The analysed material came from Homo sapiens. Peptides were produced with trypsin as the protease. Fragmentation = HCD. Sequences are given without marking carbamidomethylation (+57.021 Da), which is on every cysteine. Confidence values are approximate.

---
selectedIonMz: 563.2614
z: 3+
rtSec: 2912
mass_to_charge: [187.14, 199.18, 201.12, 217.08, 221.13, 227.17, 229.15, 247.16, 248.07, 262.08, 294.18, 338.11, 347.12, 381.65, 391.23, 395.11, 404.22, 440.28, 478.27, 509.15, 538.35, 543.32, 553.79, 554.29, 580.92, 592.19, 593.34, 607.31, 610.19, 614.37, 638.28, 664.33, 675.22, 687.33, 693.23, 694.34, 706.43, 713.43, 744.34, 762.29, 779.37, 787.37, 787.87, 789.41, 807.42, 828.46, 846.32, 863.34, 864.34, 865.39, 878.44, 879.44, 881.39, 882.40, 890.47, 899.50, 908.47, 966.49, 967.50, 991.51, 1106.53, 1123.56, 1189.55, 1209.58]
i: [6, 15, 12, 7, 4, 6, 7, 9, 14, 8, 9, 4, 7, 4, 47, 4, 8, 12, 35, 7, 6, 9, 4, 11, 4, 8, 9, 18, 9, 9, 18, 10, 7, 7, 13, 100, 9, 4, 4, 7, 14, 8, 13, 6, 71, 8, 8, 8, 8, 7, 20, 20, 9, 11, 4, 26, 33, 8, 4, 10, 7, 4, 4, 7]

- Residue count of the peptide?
  Length: 15 residues.

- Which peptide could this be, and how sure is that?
  GISCM(+15.99)NTTLSESPFK
Confidence: 99%
Other possibilities: none close

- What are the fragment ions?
  y6 (694.34), y7 (807.42), y3 (391.23), y4 (478.27), y8 (908.47), y5 (607.31), SC internal (248.07), IS internal (201.12), y9-H2O (991.51), y2 (294.18), b8-H2O M+1 (864.34), b8-H2O (863.34), M(+15.99)N internal (262.08), y7++ (404.22), b7-H2O (762.29), SCM(+15.99)N internal (509.15), y10-NH3 (1106.53), SE internal (217.08), y7-H2O (789.41), SCM(+15.99) internal (395.11), y10 (1123.56), y8-H2O (890.47)

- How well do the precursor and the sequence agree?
  The calculated m/z comes out at 563.2604, for an error of +1.8 ppm.

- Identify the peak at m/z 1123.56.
  m/z 1123.56 is identified as y10, representing the last 10 residues (NTTLSESPFK), charge 1+.

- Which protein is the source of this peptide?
  Inorganic pyrophosphatase (PPA1, Q15181), residues 239 to 253.